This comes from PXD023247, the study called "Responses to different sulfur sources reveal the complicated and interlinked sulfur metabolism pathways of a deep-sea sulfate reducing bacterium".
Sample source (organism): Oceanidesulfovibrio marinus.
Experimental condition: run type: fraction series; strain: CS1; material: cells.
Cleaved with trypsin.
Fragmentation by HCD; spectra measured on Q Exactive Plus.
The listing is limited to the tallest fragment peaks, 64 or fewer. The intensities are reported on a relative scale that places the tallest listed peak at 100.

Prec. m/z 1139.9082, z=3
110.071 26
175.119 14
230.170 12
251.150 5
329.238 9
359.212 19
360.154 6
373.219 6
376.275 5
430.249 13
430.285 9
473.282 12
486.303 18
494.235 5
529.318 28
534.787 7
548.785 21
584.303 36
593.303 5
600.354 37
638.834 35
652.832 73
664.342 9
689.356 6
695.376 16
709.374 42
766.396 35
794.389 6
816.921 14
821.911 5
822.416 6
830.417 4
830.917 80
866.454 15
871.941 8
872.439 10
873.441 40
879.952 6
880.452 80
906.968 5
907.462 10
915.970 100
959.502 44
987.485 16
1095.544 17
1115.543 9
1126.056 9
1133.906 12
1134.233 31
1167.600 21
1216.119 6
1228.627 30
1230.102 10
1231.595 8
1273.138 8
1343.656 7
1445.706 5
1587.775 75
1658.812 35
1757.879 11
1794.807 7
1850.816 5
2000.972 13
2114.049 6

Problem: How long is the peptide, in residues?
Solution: Length: 29 residues.

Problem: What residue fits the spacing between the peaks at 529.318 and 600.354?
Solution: The gap is 71.036, which matches alanine (A), residue mass 71.037.

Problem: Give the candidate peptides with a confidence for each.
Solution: (+229.16)-EAVAPFDHAHLNEVAPFDLQNPSSENLAR (0.99)

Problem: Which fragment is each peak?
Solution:
m/z 110.071: Imm-H
m/z 175.119: y1
m/z 230.170: tag ion
m/z 251.150: int HL
m/z 359.212: b1
m/z 360.154: int PFD
m/z 430.249: b2
m/z 473.282: y4
m/z 494.235: int HLNE
m/z 529.318: b3
m/z 548.785: b8++
m/z 584.303: b9++
m/z 600.354: b4
m/z 652.832: b10++
m/z 689.356: y6
m/z 709.374: b11++
m/z 766.396: b12++
m/z 794.389: y14++
m/z 821.911: b13-H2O++
m/z 822.416: b13-H2O++ 13C
m/z 830.917: b13++
m/z 871.941: b14-NH3++
m/z 872.439: b14-NH3++ 13C
m/z 873.441: y8
m/z 880.452: b14++
m/z 906.968: b15-H2O++
m/z 907.462: b15-NH3++
m/z 915.970: b15++
m/z 959.502: b7
m/z 987.485: y9
m/z 1095.544: b18++
m/z 1115.543: y10
m/z 1126.056: y20++
m/z 1133.906: prec-H2O+++
m/z 1134.233: prec-NH3+++
m/z 1167.600: b9
m/z 1216.119: b20++
m/z 1228.627: y11
m/z 1230.102: y22++
m/z 1273.138: b21++
m/z 1343.656: y12
m/z 1587.775: y14
m/z 1658.812: y15
m/z 1757.879: y16
m/z 2000.972: y18
m/z 2114.049: y19
Likely also present: (+229.16)-VTPYSGYEQYDFDIPTR, charge 2, m/z 1140.56; its peaks: y3 373.219, b2 430.285, y4 486.303, b13 1794.807, y15 1850.816